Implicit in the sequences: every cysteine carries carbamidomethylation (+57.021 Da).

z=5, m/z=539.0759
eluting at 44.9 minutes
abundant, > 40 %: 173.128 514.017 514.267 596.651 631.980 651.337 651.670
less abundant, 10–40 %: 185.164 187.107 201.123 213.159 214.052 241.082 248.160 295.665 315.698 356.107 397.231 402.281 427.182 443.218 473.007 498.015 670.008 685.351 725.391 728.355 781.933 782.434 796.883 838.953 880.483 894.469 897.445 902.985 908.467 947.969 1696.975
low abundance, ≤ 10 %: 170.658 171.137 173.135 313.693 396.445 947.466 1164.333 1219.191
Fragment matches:
* 248.16 = y2
* 295.67 = y5 2+
* 728.36 = y12 2+
* 796.88 = y13 2+
* 631.98 = y16 3+
* 213.16 = b2
* 185.16 = a2
Suggested sequence: LVEEDVLTSIHIEEHEIDARDTK (90%)
Mods: none | Monoisotopic mass: 2690.3399 Da | Backbone bonds with an ion: 6 of 22 | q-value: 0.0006 | Protein match: DNA-directed RNA polymerase subunit beta (rpoB, P60281) | Residues: 732-754

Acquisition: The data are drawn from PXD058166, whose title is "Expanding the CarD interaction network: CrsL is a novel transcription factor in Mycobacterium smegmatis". The specimen is from Mycolicibacterium smegmatis. Sample details: material: cells; genotype: CarD-FLAG; treatment: anhydrotetracycline induction; dose: 1 ng/mL anhydrotetracycline; time: exponential phase (6 h); medium: Middlebrook 7H9 with 0.2% glycerol and 0.05% Tween 80; extract: anti-FLAG immunoprecipitation eluate. The digesting enzyme was trypsin. The instrument was Orbitrap Fusion Lumos, and the fragmentation method was HCD.